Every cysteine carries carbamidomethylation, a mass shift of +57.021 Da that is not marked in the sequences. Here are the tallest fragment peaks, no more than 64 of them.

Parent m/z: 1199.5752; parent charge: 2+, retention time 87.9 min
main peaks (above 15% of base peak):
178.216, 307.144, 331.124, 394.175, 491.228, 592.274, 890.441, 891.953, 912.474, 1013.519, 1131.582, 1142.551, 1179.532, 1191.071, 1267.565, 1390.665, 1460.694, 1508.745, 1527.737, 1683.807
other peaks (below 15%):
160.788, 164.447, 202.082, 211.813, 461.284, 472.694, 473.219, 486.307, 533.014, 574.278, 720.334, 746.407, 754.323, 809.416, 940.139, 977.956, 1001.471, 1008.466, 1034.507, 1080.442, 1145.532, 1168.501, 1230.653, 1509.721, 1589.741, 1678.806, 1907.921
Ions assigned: 307.144 [y2] | 394.175 [y3] | 491.228 [y4] | 592.274 [y5] | 720.334 [y6] | 890.441 [y8] | 1131.582 [y10] | 1230.653 [y11] | 1390.665 [y12] | 1527.737 [y13] | 1683.807 [y15] | 891.953 [y16^2] | 1034.507 [y19^2] | 202.082 [b2] | 331.124 [b3] | 1008.466 [b10] | 1168.501 [b11] | 1267.565 [b12] | 1678.806 [b16] | 1907.921 [b18] | 473.219 [y4-H2O] | 1001.471 [y9-NH3] | 1509.721 [y13-H2O] | 1191.071 [p-NH3^2]
Leading candidate: SNELGDVGVHCVLQGLQTPSCK, 99%
Modifications: only the fixed ones | Calculated mass: 2397.1417 Da | From protein: Ribonuclease inhibitor (RNH1, P13489) | Position in protein: 65-86 | Neutral mass: 2397.136 Da | Order not shown by the fragments: S1-N2, L4-D6, G8-V9, L13-Q14, G15-L16, C21-K22

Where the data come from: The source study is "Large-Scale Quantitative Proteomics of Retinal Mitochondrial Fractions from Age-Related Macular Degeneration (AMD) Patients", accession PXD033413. Sample: Homo sapiens. Recorded for this sample: material: retinal pigment epithelium, organelle-enriched fraction; clinical group: no AMD (Minnesota Grading System stage 1). Protease: trypsin. Mass spectrometer used: Orbitrap Fusion Lumos.